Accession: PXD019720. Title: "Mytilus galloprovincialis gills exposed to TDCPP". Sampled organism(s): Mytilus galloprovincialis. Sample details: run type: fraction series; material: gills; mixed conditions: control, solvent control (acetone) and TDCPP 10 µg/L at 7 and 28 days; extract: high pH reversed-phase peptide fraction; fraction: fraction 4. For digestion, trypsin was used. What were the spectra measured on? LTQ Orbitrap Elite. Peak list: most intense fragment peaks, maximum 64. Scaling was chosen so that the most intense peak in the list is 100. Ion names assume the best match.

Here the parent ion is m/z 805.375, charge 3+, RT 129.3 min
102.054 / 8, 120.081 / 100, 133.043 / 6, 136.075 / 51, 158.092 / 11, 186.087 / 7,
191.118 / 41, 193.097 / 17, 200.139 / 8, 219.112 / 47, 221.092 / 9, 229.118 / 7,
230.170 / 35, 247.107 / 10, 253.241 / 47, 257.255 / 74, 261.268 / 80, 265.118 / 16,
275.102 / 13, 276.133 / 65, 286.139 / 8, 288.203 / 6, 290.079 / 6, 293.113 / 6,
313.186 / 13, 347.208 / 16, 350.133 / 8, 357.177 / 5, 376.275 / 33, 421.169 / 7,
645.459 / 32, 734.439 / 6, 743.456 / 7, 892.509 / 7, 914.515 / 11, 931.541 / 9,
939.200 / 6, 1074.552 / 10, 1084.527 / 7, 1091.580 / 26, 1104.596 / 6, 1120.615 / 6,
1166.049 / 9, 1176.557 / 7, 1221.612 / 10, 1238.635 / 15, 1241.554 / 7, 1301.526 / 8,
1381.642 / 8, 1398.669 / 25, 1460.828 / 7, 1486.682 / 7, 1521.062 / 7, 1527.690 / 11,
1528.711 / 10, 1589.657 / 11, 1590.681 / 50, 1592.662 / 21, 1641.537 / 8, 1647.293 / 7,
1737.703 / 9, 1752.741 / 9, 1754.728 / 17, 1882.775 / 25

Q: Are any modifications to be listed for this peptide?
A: Yes, it is modified: carbamidomethylation on C10, carbamidomethylation on C12 and a TMT 6/10/11-plex tag on K18.

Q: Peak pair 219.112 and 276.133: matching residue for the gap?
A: The match is glycine (G): gap 57.021, residue mass 57.021.

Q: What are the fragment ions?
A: 102.054 [E immonium], 120.081 [F immonium], 133.043 [C(cam) immonium], 136.075 [Y immonium], 191.118 [a2], 193.097 [int. YG-CO], 219.112 [b2], 221.092 [int. YG], 229.118 [int. VE], 230.170 [whole tag], 265.118 [int. EY-CO], 275.102 [int. EY-H2O], 276.133 [b3], 286.139 [int. GVE], 290.079 [int. EC[Carbamidomethyl]], 293.113 [int. EY], 350.133 [int. EYG], 357.177 [int. AGVE], 376.275 [y1], 645.459 [y3], 743.456 [y4-NH3], 914.515 [y6-NH3], 931.541 [y6], 1074.552 [y7-NH3], 1091.580 [y7], 1221.612 [y8-NH3], 1381.642 [y9-NH3], 1398.669 [y9]

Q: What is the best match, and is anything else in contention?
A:
  FAGVEYGYEC[Carbamidomethyl]FC[Carbamidomethyl]GNDLRK[TMT6plex] 0.99

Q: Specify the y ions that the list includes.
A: y1, y3, y6, y7 and y9.